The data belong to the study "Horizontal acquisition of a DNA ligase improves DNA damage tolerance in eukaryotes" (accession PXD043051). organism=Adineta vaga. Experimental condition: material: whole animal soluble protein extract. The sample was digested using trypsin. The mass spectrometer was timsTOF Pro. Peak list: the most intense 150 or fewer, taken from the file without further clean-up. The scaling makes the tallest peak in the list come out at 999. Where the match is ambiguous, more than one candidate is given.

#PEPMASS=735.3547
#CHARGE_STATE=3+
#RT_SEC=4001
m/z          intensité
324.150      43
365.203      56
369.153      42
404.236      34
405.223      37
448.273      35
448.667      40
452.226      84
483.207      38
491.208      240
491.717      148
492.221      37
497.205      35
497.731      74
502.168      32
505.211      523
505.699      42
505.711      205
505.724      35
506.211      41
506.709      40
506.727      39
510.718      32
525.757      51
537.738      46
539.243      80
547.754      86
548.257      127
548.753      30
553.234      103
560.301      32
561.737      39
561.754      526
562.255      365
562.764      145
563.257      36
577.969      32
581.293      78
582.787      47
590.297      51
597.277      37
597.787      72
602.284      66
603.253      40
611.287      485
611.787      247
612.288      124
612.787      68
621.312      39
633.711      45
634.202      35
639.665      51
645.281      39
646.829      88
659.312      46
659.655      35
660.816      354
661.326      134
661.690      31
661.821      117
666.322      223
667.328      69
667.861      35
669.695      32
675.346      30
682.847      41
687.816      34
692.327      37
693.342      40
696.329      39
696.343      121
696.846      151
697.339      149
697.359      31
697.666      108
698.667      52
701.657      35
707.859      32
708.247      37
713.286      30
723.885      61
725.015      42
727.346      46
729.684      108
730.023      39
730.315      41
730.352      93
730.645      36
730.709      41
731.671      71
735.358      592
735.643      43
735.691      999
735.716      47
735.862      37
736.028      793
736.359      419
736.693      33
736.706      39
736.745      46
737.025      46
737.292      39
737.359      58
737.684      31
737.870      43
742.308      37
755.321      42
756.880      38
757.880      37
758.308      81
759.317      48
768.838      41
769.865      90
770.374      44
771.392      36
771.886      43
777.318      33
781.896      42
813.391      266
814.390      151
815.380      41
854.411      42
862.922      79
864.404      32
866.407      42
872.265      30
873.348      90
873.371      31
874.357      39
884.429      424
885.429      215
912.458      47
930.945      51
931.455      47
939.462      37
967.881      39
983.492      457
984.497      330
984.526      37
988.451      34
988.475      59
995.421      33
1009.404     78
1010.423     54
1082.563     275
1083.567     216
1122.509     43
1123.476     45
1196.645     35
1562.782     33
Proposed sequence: IDNHYDNHLVVAFFDQTR
Confidence: 99%
Theoretical neutral mass: 2203.0447 Da
Bonds covered: 10 of 17
Stretches of unproven order: N3-H4, Y5-D6, N7-H8, F14-R18
Fragment ions:
505.211 → b8++
505.711 → b8++ isotope
506.211 → b8++ 2nd isotope
506.709 → b8++ 3rd isotope
553.234 → b9-NH3++
561.754 → b9++
562.255 → b9++ isotope
602.284 → b10-H2O++
611.287 → b10++
611.787 → b10++ isotope
612.288 → b10++ 2nd isotope
612.787 → b10++ 3rd isotope
660.816 → b11++
666.322 → y5
667.328 → y5 isotope
687.816 → b12-NH3++
696.343 → b12++
696.846 → b12++ isotope
697.666 → y17+++
723.885 → y12++
729.684 → prec-NH3+++
730.023 → prec-NH3+++ isotope
730.315 → a6
730.352 → prec-NH3+++ 2nd isotope
735.358 → prec+++
735.691 → prec+++ isotope
736.028 → prec+++ 2nd isotope
736.359 → prec+++ 3rd isotope
758.308 → b6
759.317 → b6 isotope
769.865 → b13++
770.374 → b13++ isotope
813.391 → y6
814.390 → y6 isotope
854.411 → y14-NH3++
862.922 → y14++
866.407 → y7-H2O
884.429 → y7
885.429 → y7 isotope
983.492 → y8
984.497 → y8 isotope
988.475 → y16++
1009.404 → b8
1082.563 → y9
1083.567 → y9 isotope
1122.509 → b9